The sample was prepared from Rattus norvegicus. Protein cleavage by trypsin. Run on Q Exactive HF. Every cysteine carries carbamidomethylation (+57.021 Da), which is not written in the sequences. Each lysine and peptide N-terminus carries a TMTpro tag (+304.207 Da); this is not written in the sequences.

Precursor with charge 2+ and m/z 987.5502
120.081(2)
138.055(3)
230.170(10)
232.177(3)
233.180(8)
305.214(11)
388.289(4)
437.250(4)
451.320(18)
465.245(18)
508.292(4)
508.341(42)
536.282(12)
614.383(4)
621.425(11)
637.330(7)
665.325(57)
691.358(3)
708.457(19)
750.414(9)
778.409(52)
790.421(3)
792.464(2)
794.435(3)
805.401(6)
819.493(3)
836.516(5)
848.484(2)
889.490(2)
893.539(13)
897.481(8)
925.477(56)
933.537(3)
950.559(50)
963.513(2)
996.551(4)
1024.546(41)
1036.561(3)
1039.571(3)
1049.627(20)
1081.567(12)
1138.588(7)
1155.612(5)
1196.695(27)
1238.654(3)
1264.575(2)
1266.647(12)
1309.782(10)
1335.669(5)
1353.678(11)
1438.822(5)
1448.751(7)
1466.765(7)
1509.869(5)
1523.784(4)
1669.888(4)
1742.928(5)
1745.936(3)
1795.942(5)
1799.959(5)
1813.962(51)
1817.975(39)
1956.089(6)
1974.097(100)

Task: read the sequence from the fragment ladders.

Given a precursor m/z of 987.5502 and a charge of 2+, the neutral mass equals 1973.086 Da.

y-ion ladder, read starting at the C-terminus, from H2O plus a proton (19.018):
y1 451.320: +432.302 = K(+304.21)
y2 508.341: +57.021 = G
y3 621.425: +113.084 = L/I
y4 708.457: +87.032 = S
y5 836.516: +128.059 = Q
y6 893.539: +57.023 = G
y7 950.559: +57.020 = G
y8 1049.627: +99.068 = V
y9 1196.695: +147.068 = F
y10 1309.782: +113.087 = L/I
y11 1438.822: +129.040 = E
y12 1509.869: +71.047 = A
MH+ - last y ion: 464.22 = C(+57.02) with the terminal +304.21

b-ion ladder, read starting at the N-terminus, from a single proton (1.007):
b1 465.245: +464.238 = C(+57.02) with the terminal +304.21
b2 536.282: +71.037 = A
b3 665.325: +129.043 = E
b4 778.409: +113.084 = L/I
b5 925.477: +147.068 = F
b6 1024.546: +99.069 = V
b7 1081.567: +57.021 = G
b8 1138.588: +57.021 = G
b9 1266.647: +128.059 = Q
b10 1353.678: +87.031 = S
b11 1466.765: +113.087 = L/I
b12 1523.784: +57.019 = G
(MH+ - H2O) less the final b ion: 432.30 = K(+304.21)

Match = CAEIFVGGQSIGK, mass (calc.) = 1973.090 Da. Caveat: nothing in these steps tells L from I.

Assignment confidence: very strong, 99%
Ion assignments: 120.081 Imm-F, 305.214 intact tag, 437.250 a1, 451.320 y1, 465.245 b1, 508.292 a2, 508.341 y2, 536.282 b2, 621.425 y3, 637.330 a3, 665.325 b3, 708.457 y4, 750.414 a4, 778.409 b4, 819.493 y5-NH3, 836.516 y5, 893.539 y6, 897.481 a5, 925.477 b5, 933.537 y7-NH3, 950.559 y7, 996.551 a6, 1024.546 b6, 1049.627 y8, 1081.567 b7, 1138.588 b8, 1196.695 y9, 1238.654 a9, 1266.647 b9, 1309.782 y10, 1335.669 b10-H2O, 1353.678 b10, 1438.822 y11, 1448.751 b11-H2O, 1466.765 b11, 1509.869 y12, 1523.784 b12, 1974.097 p